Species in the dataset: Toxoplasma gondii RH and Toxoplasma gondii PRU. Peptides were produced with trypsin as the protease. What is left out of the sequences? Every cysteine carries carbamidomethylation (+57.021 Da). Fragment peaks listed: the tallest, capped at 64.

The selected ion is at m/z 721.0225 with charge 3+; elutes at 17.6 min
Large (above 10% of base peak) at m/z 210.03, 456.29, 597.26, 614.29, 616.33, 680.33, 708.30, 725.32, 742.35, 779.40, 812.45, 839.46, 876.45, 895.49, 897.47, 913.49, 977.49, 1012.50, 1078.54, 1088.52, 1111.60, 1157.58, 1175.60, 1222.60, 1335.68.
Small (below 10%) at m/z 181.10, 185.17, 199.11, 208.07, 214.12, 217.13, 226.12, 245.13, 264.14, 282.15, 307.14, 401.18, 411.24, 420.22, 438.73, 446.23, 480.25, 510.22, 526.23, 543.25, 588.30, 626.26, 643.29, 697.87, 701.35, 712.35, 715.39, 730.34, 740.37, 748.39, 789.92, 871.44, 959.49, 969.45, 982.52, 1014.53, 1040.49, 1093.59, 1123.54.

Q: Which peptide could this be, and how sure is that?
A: {"VNAGSNAQPFPTTPVGIM(+15.99)SEK": "99%"}

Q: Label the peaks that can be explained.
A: 181.10: PT-H2O internal, 199.11: PT internal, 214.12: b2, 217.13: PF-CO internal, 226.12: QP internal, 245.13: PF internal, 401.18: SNAQ internal, 438.73: y8++, 446.23: y4-CH4SO, 480.25: y9-H2O++, 510.22: y4, 526.23: b6-NH3, 543.25: b6, 588.30: y11++, 597.26: b7-NH3, 614.29: b7, 616.33: y6-CH4SO, 680.33: y6, 725.32: b8-NH3, 742.35: b8, 779.40: y7, 812.45: y8-CH4SO, 876.45: y8, 959.49: y9-H2O, 969.45: b10-NH3, 977.49: y9, 1078.54: y10, 1111.60: y11-CH4SO, 1157.58: y11-H2O, 1175.60: y11

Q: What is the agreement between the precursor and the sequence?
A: Compared with the calculated m/z (721.0246), the error amounts to -3.0 ppm.

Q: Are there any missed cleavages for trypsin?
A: None were missed.

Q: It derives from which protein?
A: Uncharacterized protein (TGVEG_310177, A0A125YPX0, Toxoplasma gondii), residues 107 to 127.